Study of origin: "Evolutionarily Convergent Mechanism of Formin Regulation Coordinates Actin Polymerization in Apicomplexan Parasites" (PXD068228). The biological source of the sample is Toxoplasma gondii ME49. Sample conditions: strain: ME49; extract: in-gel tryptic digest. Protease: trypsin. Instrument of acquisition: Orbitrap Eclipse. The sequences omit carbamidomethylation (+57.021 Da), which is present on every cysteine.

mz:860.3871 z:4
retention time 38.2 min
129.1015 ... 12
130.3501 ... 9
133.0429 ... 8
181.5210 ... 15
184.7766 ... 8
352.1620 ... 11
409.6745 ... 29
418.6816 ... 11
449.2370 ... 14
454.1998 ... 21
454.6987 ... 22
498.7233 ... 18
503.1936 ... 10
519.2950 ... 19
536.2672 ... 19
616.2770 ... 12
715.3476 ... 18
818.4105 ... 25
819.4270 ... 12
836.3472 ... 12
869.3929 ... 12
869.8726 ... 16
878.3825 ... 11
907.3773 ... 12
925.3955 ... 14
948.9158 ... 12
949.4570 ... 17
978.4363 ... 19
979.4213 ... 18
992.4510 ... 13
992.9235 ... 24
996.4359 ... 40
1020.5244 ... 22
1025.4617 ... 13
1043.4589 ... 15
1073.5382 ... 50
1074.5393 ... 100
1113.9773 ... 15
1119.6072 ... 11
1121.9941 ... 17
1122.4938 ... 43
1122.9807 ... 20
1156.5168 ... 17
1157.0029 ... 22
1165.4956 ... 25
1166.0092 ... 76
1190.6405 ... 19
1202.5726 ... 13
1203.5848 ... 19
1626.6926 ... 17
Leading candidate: QHAAEETSAAISGTTSAAQGGDKEDESCLSSGSAK
Probability correct: 0.90
Modifications: only the fixed ones
Calculated mass: 3437.5125 Da
Share of listed intensity explained: 40%
Cleavages seen: 9 of 34
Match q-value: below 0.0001
Source protein: Tetratricopeptide repeat-containing protein (TGME49_287480, S8GH21)
Organism: Toxoplasma gondii
Order not shown by the fragments: Q1-A9, G13-S16, A17-Q19, G20-D25, E26-L29, S31-K35
Assignments:
y1-H2O: 129.1015
C(cam) immonium: 133.0429
b8-H2O++: 418.6816
y5: 449.2370
b9-H2O++: 454.1998
b9-NH3++: 454.6987
b10++: 498.7233
y6: 536.2672
b8-H2O: 836.3472
b9-H2O: 907.3773
b9: 925.3955
y19++: 948.9158
b10-H2O: 978.4363
b10-NH3: 979.4213
b10: 996.4359
y10: 1025.4617
y23++: 1121.9941
y11-H2O: 1122.4938
y24-H2O++: 1156.5168
y24-NH3++: 1157.0029
y24++: 1165.4956
y16: 1626.6926